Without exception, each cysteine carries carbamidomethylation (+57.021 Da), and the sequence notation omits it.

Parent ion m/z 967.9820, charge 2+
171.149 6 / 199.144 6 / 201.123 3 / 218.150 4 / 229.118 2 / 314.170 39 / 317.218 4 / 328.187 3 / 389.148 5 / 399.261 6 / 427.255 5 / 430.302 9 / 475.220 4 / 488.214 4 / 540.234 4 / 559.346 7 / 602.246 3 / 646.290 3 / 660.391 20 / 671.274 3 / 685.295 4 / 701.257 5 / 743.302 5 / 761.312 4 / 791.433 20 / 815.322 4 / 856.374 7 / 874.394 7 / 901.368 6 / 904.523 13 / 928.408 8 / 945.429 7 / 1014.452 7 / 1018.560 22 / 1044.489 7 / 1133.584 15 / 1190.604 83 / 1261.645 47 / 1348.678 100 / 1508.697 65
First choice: VVDLCSAGDNLMTELVAK - 99%
Theoretical neutral mass: 1933.9489 Da
Precursor mass error: +0.3 ppm
Share of listed intensity explained: 86%
Protein match: Peptidase M24 domain-containing protein (PPAR00522_LOCUS16240, A0A7S0V915)
Measured neutral mass: 1933.949 Da
Residues whose order the peaks leave open: A17-K18
Matched peaks: 218.150 y2 +AK, 317.218 y3 +V, 430.302 y4 +L, 559.346 y5 +E, 660.391 y6 +T, 791.433 y7 +M, 904.523 y8 +L, 1018.560 y9 +N, 1133.584 y10 +D, 1190.604 y11 +G, 1261.645 y12 +A, 1348.678 y13 +S, 1508.697 y14 +C, 199.144 b2 +VV, 314.170 b3 +D, 427.255 b4 +L, 201.123 y2-NH3, 171.149 a2, 399.261 a4, 229.118 internal-DL, 328.187 internal-VDL, 389.148 internal-DLC, 475.220 internal-LMTE, 488.214 internal-VDLC

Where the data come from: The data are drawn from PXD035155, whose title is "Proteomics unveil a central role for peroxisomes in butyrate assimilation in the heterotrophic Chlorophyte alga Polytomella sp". The origin of the sample is Polytomella sp. SAG 198.80. Protein cleavage by trypsin. Acquisition was done on Q Exactive HF.